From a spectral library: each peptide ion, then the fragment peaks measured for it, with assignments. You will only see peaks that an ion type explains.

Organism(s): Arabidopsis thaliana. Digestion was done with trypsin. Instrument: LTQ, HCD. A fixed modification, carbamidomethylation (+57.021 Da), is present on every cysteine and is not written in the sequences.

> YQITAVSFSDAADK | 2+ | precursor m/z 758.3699
101.071 (rel. 5) imm. Q
120.081 (rel. 7) imm. F
129.102 (rel. 8) y(1)-H2O
130.086 (rel. 3) y(1)-NH3
136.075 (rel. 72) imm. Y
147.112 (rel. 8) y(1)
197.128 (rel. 4) internal IT-H2O
214.155 (rel. 3) internal QI-CO
215.139 (rel. 6) internal IT
242.149 (rel. 5) internal QI
262.140 (rel. 4) y(2)
264.133 (rel. 4) a(2)
275.102 (rel. 17) b(2)-NH3
292.128 (rel. 100) b(2)
333.176 (rel. 4) y(3)
404.213 (rel. 11) y(4)
488.248 (rel. 4) b(4)-H2O
506.259 (rel. 3) b(4)
606.271 (rel. 9) y(6)
753.340 (rel. 6) y(7)
840.371 (rel. 26) y(8)
939.440 (rel. 17) y(9)
1010.476 (rel. 13) y(10)
1111.524 (rel. 31) y(11)
1224.609 (rel. 24) y(12)
Conf.: almost certain, 99%